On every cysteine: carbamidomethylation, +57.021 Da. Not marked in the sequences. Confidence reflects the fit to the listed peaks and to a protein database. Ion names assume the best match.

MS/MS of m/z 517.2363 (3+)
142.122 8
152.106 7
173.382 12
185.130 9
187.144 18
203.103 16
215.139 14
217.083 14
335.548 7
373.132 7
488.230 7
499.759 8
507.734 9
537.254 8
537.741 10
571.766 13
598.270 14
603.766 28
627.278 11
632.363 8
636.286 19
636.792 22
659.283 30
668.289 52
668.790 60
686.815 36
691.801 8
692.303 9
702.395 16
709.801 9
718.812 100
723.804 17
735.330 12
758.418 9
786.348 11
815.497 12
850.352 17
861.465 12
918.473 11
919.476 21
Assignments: y4 = 598.270, y5 = 735.330, y6 = 850.352, y9(2+) = 603.766, y10(2+) = 668.289, y11(2+) = 718.812, b2 = 215.139, y8-H2O(2+) = 537.254, y8-NH3(2+) = 537.741, y9-CH4SO(2+) = 571.766, y10-CH4SO(2+) = 636.286, y10-H2O(2+) = 659.283, y11-CH4SO(2+) = 686.815, y11-H2O(2+) = 709.801, a2 = 187.144, y10-CH4SO(2+) 13C = 636.792, y10(2+) 13C = 668.790
First choice: LTEDQLDHFRM[Oxidation]E (0.99)
Modifications: oxidation on M11; Formula: C65H100N18O24S; Source protein: Pyruvate dehydrogenase E1 component (aceE, A0A0D8FY29); Residues: 211-222; Neutral mass: 1548.687 Da; Specificity: one end was not made by the enzyme; Residues the ladder does not order: D4-L6, F9-E12

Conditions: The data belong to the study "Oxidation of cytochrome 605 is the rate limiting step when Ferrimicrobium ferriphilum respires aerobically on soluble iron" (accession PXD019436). Species sampled: Ferrimicrobium acidiphilum DSM 19497. Recorded for this sample: strain: DSM 19497; material: cells. The peptides come from proteins digested with trypsin. Acquired on Orbitrap Fusion with HCD.